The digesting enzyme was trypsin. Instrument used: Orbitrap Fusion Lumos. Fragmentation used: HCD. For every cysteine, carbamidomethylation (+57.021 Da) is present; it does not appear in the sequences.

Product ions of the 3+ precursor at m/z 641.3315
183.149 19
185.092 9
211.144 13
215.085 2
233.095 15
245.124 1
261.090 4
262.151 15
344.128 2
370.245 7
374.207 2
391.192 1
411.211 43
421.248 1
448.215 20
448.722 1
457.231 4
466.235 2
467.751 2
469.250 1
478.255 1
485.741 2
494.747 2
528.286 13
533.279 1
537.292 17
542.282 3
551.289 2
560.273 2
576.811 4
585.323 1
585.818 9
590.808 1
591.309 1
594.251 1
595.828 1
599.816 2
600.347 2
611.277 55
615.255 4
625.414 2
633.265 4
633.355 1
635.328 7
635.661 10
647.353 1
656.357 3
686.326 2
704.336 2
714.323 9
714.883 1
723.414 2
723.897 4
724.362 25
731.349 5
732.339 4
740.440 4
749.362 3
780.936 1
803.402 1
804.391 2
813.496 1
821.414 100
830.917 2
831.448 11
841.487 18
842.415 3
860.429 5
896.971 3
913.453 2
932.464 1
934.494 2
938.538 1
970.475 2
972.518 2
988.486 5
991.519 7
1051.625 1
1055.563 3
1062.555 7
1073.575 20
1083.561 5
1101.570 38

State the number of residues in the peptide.
Residue count: 17.

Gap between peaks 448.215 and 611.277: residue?
A difference of 163.062 is observed; it matches tyrosine (Y), residue mass 163.063.

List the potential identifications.
EMTDRVKAGLPLYGESR
Assignment confidence: 99%
Other contenders: -

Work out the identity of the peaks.
int. LP-CO at 183.149; int. LP at 211.144; a2 at 233.095; y2-NH3 at 245.124; b2 at 261.090; y2 at 262.151; b3-H2O at 344.128; int. KAGL at 370.245; int. PLY at 374.207; y3 at 391.192; y7^2 at 411.211; y4 at 448.215; b8-H2O^2 at 457.231; b8^2 at 466.235; y8^2 at 467.751; b9-H2O^2 at 485.741; b9^2 at 494.747; b10-H2O^2 at 542.282; b10^2 at 551.289; int. PLYGE at 560.273; b11-H2O^2 at 590.808; b11-H2O^2 iso1 at 591.309; y5-NH3 at 594.251; y11^2 at 595.828; b11^2 at 599.816; y5 at 611.277; b5-H2O at 615.255; b5 at 633.265; prec-H2O^3 at 635.328; prec-NH3^3 at 635.661; b12-H2O^2 at 647.353; b12^2 at 656.357; a6 at 704.336; b6-H2O at 714.323; y13^2 at 723.414; y6 at 724.362; b6 at 732.339; y7-H2O at 803.402; y7-NH3 at 804.391; y7 at 821.414; b15^2 at 830.917; y15^2 at 831.448; b7-H2O at 842.415; b7 at 860.429; y16^2 at 896.971; b8-H2O at 913.453; y8 at 934.494; b9-H2O at 970.475; b9 at 988.486; y9 at 991.519; y10 at 1062.555; a10 at 1073.575; b10-H2O at 1083.561; b10 at 1101.570

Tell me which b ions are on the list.
b2, b5, b6, b7, b8, b9, b10, b11, b12 and b15.

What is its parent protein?
NADH-ubiquinone oxidoreductase-like protein (CTHT_0011100, G0S0S8, Chaetomium thermophilum), residues 114 to 130.

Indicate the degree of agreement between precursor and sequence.
We calculate m/z 641.3315, so the error is 0.0 ppm.